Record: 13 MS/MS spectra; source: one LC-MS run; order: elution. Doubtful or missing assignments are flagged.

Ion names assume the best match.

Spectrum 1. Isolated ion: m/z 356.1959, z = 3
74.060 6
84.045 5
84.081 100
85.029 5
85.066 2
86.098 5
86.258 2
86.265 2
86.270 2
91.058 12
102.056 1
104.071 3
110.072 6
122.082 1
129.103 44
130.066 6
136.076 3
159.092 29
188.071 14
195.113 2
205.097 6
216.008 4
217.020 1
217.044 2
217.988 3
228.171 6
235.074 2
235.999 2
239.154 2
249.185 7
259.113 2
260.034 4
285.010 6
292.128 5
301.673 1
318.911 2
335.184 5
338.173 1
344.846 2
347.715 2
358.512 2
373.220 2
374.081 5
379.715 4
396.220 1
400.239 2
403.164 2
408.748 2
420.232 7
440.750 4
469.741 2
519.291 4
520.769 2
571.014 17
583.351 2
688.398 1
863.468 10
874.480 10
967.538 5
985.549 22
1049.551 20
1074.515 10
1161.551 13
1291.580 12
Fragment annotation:
y_1 +W: 205.097
y_2 +S: 292.128
y_4 +VK: 519.291
y_7++ +SGK: 396.220
y_8++ +M[+15.9949]: 469.741
y_8-CH4SO: 874.480
b_2-NH3: 259.113
b_4-NH3: 403.164
b_6-CH4SO: 583.351
b_7-NH3++: 379.715
imm K-NH3: 84.081
imm W: 159.092
Leading candidate: KM[+15.9949]SGKVKSW
Probability correct: 0.90
Not ruled out: none

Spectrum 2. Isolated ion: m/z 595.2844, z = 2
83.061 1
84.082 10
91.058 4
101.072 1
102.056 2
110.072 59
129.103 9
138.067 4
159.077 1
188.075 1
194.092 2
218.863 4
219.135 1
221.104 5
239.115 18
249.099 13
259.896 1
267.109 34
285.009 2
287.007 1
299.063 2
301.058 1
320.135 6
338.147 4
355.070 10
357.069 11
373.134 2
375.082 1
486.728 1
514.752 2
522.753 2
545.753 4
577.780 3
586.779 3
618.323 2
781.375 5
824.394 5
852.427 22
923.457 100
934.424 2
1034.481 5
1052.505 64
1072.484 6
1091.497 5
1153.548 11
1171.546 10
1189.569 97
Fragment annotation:
y_2 +TV: 219.135
y_5 +REN: 618.323
y_7 +AY: 852.427
y_8 +A: 923.457
y_9 +E: 1052.505
b_2 +HE: 267.109
b_3 +A: 338.147
b_9: 1072.484
y_9-H2O: 1034.481
b_2-H2O: 249.099
b_3-H2O: 320.135
a_2: 239.115
parent-NH3++: 586.779
parent: 1189.569
imm E: 102.056
imm H: 110.072
Leading candidate: HEAAYRENTV
Probability correct: 0.99
Not ruled out: none

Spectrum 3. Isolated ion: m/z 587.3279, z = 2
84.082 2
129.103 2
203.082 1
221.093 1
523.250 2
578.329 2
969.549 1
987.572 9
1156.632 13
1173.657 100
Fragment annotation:
b_8: 969.549
parent-H2O++: 578.329
imm K-NH3: 84.082
Leading candidate: RIDRKVNSW
Probability correct: 0.60
Not ruled out: none

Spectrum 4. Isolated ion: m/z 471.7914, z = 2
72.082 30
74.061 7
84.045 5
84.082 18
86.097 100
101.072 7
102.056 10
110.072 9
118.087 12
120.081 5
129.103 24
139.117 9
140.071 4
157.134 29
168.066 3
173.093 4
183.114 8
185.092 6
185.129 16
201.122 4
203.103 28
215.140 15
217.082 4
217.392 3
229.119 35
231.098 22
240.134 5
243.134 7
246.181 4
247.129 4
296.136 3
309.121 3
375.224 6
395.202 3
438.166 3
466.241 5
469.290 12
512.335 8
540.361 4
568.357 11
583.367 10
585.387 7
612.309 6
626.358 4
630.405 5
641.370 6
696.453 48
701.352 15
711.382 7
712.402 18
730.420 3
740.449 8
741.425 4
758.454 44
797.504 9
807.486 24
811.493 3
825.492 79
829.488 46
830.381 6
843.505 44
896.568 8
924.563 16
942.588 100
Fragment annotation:
y_1 +V: 118.087
y_2 +E: 247.129
y_3 +K: 375.224
y_6 +QRV: 758.454
y_7 +A: 829.488
b_2 +LA: 185.129
b_4 +QR: 469.290
b_5 +V: 568.357
b_6 +K: 696.453
b_7 +E: 825.492
y_2-H2O: 229.119
y_6-H2O: 740.449
y_6-NH3: 741.425
b_7-H2O: 807.486
a_2: 157.134
a_5: 540.361
a_7: 797.504
int QRVK: 512.335
imm V: 72.082
imm E-H2O: 84.045
imm K-NH3: 84.082
imm L/I: 86.097
imm Q: 101.072
imm E: 102.056
Leading candidate: LAQRVKEV
Probability correct: 0.99
Not ruled out: none

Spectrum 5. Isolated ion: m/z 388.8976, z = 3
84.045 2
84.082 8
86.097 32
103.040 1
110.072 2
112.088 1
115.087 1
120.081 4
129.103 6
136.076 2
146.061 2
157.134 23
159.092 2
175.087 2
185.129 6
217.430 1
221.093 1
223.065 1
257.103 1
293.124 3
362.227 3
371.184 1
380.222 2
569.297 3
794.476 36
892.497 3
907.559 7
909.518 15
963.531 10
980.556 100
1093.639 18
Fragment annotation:
y_4: 569.297
y_7 +AIR: 909.518
y_8 +A: 980.556
y_9 +L: 1093.639
b_2 +AL: 185.129
y_7-NH3: 892.497
y_8-NH3: 963.531
a_2: 157.134
imm L/I: 86.097
imm H: 110.072
imm R-NH3: 112.088
imm W: 159.092
Leading candidate: ALAAIRHARW
Probability correct: 0.90
Not ruled out: none

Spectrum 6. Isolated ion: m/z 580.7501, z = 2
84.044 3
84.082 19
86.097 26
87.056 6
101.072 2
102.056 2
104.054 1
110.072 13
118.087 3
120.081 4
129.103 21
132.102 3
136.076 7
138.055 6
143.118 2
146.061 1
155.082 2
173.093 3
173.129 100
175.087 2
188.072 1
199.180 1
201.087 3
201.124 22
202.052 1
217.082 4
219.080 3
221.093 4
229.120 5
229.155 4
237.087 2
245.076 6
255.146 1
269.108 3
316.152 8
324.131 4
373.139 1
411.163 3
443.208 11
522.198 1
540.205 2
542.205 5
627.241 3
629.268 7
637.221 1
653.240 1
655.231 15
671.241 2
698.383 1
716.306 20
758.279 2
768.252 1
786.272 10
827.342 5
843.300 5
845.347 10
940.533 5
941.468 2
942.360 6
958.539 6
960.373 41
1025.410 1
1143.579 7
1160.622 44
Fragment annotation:
y_1 +V: 118.087
y_4 +HMG: 443.208
y_6 +GE: 629.268
y_7 +S: 716.306
y_8 +E: 845.347
y_9 +D: 960.373
b_2 +SL: 201.124
b_3 +D: 316.152
y_8-H2O: 827.342
y_9-H2O: 942.360
b_10-H2O: 1025.410
a_2: 173.129
int ES: 217.082
int LD: 229.120
int DE: 245.076
int HM: 269.108
int GEH: 324.131
int SGEH: 411.163
imm E-H2O: 84.044
imm L/I: 86.097
imm E: 102.056
imm M: 104.054
imm H: 110.072
Leading candidate: SLDESGEHMGV
Probability correct: 0.99
Not ruled out: none

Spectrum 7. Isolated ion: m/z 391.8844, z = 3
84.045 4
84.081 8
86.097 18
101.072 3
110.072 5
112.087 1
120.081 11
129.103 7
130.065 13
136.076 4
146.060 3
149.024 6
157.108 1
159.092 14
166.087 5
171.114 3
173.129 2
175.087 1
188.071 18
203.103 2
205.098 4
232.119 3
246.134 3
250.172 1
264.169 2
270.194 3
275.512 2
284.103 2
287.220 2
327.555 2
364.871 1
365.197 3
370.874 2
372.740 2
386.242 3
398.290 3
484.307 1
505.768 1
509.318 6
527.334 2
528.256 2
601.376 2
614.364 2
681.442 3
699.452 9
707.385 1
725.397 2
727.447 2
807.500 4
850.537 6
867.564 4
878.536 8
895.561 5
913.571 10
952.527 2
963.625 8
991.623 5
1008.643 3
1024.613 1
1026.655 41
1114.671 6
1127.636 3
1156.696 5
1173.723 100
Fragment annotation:
y_1 +W: 205.098
b_2 +RL: 270.194
b_3 +K: 398.290
b_4 +E: 527.334
b_4++: 264.169
b_5 +S: 614.364
b_6 +L: 727.447
b_4-H2O: 509.318
b_8-NH3: 952.527
a_6: 699.452
imm E-H2O: 84.045
imm K-NH3: 84.081
imm L/I: 86.097
imm Q: 101.072
imm R-NH3: 112.087
imm W: 159.092
Leading candidate: RLKESLQNW
Probability correct: 0.90
Not ruled out: none

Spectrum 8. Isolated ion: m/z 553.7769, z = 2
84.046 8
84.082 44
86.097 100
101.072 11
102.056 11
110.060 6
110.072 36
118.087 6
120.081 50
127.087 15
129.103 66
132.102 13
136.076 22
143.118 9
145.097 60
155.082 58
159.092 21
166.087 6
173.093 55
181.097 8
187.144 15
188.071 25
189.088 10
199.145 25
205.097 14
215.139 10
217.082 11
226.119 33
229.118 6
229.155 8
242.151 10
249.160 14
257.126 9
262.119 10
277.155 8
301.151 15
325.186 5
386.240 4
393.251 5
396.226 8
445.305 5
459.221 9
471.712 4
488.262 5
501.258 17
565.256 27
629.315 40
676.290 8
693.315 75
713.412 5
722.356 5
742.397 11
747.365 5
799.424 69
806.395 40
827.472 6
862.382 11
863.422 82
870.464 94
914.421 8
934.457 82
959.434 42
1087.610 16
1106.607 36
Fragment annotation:
y_1 +W: 205.097
y_2 +G: 262.119
y_4 +RM[+15.9949]: 565.256
y_5 +Q: 693.315
y_6 +L: 806.395
y_7 +G: 863.422
y_8 +A: 934.457
b_2 +AT: 173.093
b_4 +AG: 301.151
y_4-CH4SO: 501.258
y_5-CH4SO: 629.315
y_5-NH3: 676.290
y_6-CH4SO: 742.397
y_7-CH4SO: 799.424
y_8-CH4SO: 870.464
y_8-NH3++: 459.221
b_2-H2O: 155.082
b_3-H2O: 226.119
b_5-H2O: 396.226
a_2: 145.097
int LQ: 242.151
imm Q-NH3: 84.046
imm L/I: 86.097
imm Q: 101.072
imm W: 159.092
Leading candidate: ATAGLQRM[+15.9949]GW
Probability correct: 0.99
Not ruled out: none

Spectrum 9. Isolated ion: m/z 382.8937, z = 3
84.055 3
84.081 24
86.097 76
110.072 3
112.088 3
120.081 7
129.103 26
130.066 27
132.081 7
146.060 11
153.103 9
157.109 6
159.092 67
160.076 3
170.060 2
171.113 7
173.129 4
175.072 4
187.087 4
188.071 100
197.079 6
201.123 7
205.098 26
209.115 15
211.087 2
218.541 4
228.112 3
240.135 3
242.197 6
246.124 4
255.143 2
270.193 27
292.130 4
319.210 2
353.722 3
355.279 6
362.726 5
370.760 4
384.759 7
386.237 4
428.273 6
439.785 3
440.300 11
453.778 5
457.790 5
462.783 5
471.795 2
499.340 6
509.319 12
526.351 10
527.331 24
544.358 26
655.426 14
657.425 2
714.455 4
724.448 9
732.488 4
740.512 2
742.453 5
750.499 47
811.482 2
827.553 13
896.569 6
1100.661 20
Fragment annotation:
y_1 +W: 205.098
y_2 +S: 292.130
b_2 +RI: 270.193
b_4 +LG: 440.300
b_5 +S: 527.331
b_6 +K: 655.426
b_7++ +L: 384.759
b_8++ +S: 428.273
b_9++ +S: 471.795
y_1-H2O: 187.087
b_5-H2O: 509.319
b_6-H2O++: 319.210
b_7-H2O: 750.499
b_9-H2O++: 462.783
a_2: 242.197
a_3: 355.279
a_5: 499.340
int LG: 171.113
int LS-CO: 173.129
int SS: 175.072
int LS: 201.123
int LGSK: 386.237
imm K-NH3: 84.081
imm L/I: 86.097
imm R-NH3: 112.088
imm W: 159.092
Leading candidate: RILGSKLSSW
Probability correct: 0.99
Not ruled out: none

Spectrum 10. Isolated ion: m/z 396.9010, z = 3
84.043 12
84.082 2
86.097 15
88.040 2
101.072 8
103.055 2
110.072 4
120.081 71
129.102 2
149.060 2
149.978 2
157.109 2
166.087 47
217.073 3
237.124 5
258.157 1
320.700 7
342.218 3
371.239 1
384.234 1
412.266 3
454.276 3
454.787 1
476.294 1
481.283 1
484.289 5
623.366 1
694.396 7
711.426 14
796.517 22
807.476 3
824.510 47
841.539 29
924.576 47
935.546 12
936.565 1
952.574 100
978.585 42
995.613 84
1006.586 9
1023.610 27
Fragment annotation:
y_1 +F: 166.087
y_2 +A: 237.124
b_4: 484.289
b_5++ +R: 320.700
b_6 +A: 711.426
b_7 +I: 824.510
b_8 +Q: 952.574
b_9 +A: 1023.610
b_5-NH3: 623.366
b_6-NH3: 694.396
b_7-NH3: 807.476
b_8-NH3: 935.546
b_9-NH3: 1006.586
a_7: 796.517
a_8: 924.576
a_9: 995.613
imm L/I: 86.097
imm D: 88.040
imm Q: 101.072
imm F: 120.081
Leading candidate: RVIDRAIQAF
Probability correct: 0.99
Not ruled out: none

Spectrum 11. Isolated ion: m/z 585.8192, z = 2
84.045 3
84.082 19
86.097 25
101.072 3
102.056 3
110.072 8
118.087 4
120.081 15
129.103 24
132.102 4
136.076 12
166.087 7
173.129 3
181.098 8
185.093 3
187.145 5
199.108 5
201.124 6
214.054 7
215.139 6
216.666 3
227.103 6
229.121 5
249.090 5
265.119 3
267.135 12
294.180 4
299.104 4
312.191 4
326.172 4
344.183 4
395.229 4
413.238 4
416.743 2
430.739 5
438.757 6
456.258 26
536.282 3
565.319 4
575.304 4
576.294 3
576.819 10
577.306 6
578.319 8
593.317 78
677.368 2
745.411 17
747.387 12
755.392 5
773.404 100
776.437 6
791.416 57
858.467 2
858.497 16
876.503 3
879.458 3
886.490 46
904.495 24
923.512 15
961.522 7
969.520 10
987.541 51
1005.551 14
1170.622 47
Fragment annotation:
y_1 +F: 166.087
y_2 +T: 267.135
y_5 +PTL: 578.319
b_4: 456.258
b_5 +H: 593.317
b_7 +PT: 791.416
b_8 +L: 904.495
b_9 +T: 1005.551
b_5-H2O: 575.304
b_5-NH3: 576.294
b_7-H2O: 773.404
b_8-H2O: 886.490
b_9-H2O: 987.541
a_5: 565.319
a_8: 876.503
parent-H2O++: 576.819
parent-NH3++: 577.306
parent: 1170.622
int PT-H2O: 181.098
int TL-CO: 187.145
int PT: 199.108
int TL: 215.139
int PTL-H2O: 294.180
int PTL: 312.191
int PTLT: 413.238
imm L/I: 86.097
imm H: 110.072
imm F: 120.081
Leading candidate: RIADHPTLTF
Probability correct: 0.98
Not ruled out: none

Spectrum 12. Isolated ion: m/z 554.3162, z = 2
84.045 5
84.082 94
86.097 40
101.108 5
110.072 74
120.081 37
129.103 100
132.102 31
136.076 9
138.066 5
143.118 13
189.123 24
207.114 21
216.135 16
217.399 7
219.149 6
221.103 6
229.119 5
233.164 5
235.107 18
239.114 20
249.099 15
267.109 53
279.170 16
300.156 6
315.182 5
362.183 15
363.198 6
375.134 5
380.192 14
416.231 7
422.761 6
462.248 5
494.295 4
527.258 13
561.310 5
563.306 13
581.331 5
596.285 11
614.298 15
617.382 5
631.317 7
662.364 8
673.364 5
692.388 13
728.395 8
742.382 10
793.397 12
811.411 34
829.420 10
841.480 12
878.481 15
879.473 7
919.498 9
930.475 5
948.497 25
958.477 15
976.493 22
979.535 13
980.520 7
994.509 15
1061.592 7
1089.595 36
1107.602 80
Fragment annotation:
y_1 +L: 132.102
y_2 +G: 189.123
y_6: 692.388
y_7 +W: 878.481
y_8 +T: 979.535
b_3 +KTW: 416.231
b_7: 919.498
y_3-H2O: 300.156
a_1: 101.108
imm E-H2O: 84.045
imm K-NH3: 84.082
imm L/I: 86.097
imm F: 120.081
Leading candidate: KTWKFVEGL
Probability correct: 0.99
Not ruled out: none
Probable second peptide in the scan: HELFSKSFI, 2+, precursor 554.30. Ions: b_2 267.109, y_2 279.170, b_3 380.192, y_4 494.295, y_5 581.331, b_5 614.298, y_6 728.395, b_7 829.420, y_7 841.480, b_8 976.493

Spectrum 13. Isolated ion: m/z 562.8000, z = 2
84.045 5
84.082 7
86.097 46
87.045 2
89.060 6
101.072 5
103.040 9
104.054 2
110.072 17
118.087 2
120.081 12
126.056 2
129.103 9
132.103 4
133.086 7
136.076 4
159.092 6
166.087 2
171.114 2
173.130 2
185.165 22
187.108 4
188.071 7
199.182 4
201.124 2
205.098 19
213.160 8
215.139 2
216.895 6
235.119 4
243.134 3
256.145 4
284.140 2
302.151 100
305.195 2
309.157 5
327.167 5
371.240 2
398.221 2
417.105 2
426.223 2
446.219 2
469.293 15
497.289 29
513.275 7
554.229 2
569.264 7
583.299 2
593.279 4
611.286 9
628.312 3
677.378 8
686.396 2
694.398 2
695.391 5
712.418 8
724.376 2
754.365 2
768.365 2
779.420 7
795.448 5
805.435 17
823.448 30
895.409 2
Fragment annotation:
y_1 +W: 205.098
y_2 +P: 302.151
y_5 +PTQ: 628.312
b_2 +VI: 213.160
b_4 +FH: 497.289
b_6 +PT: 695.391
b_7 +Q: 823.448
y_2-H2O: 284.140
y_5-NH3: 611.286
y_7-NH3: 895.409
b_6-H2O: 677.378
b_7-H2O: 805.435
a_2: 185.165
a_4: 469.293
a_7: 795.448
int HP: 235.119
int PTQ-H2O: 309.157
int PTQ: 327.167
int IFH: 398.221
imm Q-NH3: 84.045
imm L/I: 86.097
imm Q: 101.072
imm H: 110.072
imm F: 120.081
imm W: 159.092
Leading candidate: VIFHPTQPW
Probability correct: 0.99
Not ruled out: none

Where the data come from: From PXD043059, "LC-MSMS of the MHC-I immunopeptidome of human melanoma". organism=Homo sapiens. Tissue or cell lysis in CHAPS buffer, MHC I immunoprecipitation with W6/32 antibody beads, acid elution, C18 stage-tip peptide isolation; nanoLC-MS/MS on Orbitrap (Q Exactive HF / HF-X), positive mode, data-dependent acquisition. The sample: extract: MHC class I immunoprecipitated peptides. Protease: none.